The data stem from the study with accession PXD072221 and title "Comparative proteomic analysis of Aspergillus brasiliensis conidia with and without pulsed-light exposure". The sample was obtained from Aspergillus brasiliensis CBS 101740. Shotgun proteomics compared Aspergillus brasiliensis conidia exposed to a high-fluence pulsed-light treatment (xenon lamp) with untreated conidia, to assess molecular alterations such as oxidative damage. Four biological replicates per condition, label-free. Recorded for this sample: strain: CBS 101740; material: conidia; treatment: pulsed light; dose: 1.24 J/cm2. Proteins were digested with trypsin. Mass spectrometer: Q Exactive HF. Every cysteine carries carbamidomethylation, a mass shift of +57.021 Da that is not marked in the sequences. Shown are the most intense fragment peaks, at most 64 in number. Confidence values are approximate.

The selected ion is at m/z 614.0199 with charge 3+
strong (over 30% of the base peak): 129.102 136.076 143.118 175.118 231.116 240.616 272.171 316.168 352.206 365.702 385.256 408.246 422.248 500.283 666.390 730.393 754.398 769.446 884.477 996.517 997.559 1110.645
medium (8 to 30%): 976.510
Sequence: GIHVSHVIIDGVIDIPR
Assignment confidence: 99%
Alternative assignments: none in contention
Mods: none
Chemical formula: C83H138N24O23
Share of listed intensity explained: 63%
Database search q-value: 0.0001
Residues the ladder does not order: G1-H6, G11-I13
Interpreted peaks: a2 (143.118); y1 (175.118); y2 (272.171); b6²⁺ (316.168); b7²⁺ (365.702); y3 (385.256); b8²⁺ (422.248); y4 (500.283); b7 (730.393); y7 (769.446); y8 (884.477); y9 (997.559); y10 (1110.645)